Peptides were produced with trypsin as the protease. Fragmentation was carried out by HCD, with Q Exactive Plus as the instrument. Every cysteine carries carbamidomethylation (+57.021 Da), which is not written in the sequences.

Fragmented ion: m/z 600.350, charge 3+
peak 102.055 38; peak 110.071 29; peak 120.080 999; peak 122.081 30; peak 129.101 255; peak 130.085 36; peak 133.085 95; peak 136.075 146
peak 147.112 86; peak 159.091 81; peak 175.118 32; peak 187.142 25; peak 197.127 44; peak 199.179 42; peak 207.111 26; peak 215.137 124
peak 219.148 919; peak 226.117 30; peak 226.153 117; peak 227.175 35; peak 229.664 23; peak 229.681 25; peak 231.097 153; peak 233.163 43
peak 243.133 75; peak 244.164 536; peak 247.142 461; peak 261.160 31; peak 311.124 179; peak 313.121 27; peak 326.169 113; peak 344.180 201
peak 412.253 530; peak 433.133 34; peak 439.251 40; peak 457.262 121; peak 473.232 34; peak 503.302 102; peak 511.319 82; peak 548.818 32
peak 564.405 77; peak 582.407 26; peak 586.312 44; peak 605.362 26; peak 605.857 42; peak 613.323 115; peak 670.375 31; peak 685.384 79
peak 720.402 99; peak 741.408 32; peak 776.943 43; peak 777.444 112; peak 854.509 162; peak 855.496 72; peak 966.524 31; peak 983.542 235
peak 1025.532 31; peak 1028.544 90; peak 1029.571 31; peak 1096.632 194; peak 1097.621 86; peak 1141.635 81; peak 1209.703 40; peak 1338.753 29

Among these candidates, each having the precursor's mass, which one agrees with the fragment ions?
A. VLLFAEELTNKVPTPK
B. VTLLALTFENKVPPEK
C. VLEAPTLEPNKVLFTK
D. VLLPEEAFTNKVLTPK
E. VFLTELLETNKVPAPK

Chosen: E (VFLTELLETNKVPAPK).

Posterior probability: 99%
Annotated peaks: imm(E) at 102.06 | imm(F) at 120.08 | y1-H2O at 129.10 | y1-NH3 at 130.09 | y1 at 147.11 | int. LT-CO at 187.14 | int. VP at 197.13 | int. LL-CO at 199.18 | int. LT at 215.14 | a2 at 219.15 | y2-H2O at 226.15 | int. LL at 227.18 | int. TE at 231.10 | int. FL-CO at 233.16 | int. EL at 243.13 | y2 at 244.16 | b2 at 247.14 | int. FL at 261.16 | int. LTE-H2O at 326.17 | int. LTE at 344.18 | y4 at 412.25 | int. LTEL at 457.26 | int. ETNK at 473.23 | y5 at 511.32 | y10(2+) at 548.82 | y11(2+) at 605.36 | b6-H2O at 685.38 | y13(2+) at 720.40 | y14(2+) at 776.94 | y8 at 854.51 | y9-NH3 at 966.52 | y9 at 983.54 | b9-H2O at 1028.54 | y10 at 1096.63 | y11 at 1209.70 | y12 at 1338.75